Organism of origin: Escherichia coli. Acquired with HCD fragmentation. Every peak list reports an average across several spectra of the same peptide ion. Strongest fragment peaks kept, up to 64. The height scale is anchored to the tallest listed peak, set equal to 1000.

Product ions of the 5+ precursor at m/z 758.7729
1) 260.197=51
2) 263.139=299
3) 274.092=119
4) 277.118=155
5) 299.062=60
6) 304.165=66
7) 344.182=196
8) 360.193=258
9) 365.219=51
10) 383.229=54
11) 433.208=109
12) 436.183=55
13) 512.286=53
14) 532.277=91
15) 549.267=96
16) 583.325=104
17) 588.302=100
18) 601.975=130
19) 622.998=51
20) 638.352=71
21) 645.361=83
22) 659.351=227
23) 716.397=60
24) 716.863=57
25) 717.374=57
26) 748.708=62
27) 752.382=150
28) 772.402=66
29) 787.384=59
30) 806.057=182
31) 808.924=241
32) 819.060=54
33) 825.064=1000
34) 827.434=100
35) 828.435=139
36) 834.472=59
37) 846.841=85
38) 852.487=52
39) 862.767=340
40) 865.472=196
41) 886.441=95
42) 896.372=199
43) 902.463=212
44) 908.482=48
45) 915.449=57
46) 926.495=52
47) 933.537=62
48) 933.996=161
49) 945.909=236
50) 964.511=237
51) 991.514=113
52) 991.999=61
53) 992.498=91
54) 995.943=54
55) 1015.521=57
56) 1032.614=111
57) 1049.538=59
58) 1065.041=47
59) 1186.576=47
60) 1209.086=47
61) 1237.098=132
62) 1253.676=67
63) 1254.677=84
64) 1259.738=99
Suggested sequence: GVFEVLATGGDSALGGDDFDHLLADYIREQAGIPDR (confidence 99%)
Calculated mass: 3788.8282 Da | Protein's organism: Escherichia coli | Residues whose order the peaks leave open: G1-F3, T8-D11, G16-D17, Y26-R36
Assignments:
| m/z | ion |
|---|---|
| 825.064 | y(22)^3 |
| 862.767 | y(23)^3 |
| 808.924 | y(14)^2 |
| 659.351 | y(11)^2 |
| 865.472 | y(15)^2 |
| 806.057 | y(21)^3 |
| 933.996 | y(16)^2 |
| 277.118 | internal FE |
| 752.382 | y(13)^2 |
| 991.514 | y(17)^2 |
| 433.208 | b(4) |
| 886.441 | y(24)^3 |
| 992.498 | y(17)^2+2i |
| 532.277 | b(5) |
| 645.361 | b(6) |
| 304.165 | b(3) |
| 748.708 | y(19)^3 |
| 991.999 | y(17)^2+i |
| 716.397 | b(7) |
| 716.863 | y(12)^2 |
| 915.449 | y(25)^3 |
| 717.374 | y(12)^2+i |
| 622.998 | y(16)^3 |
| 1065.041 | y(18)^2 |
| 1186.576 | b(13)-H2O |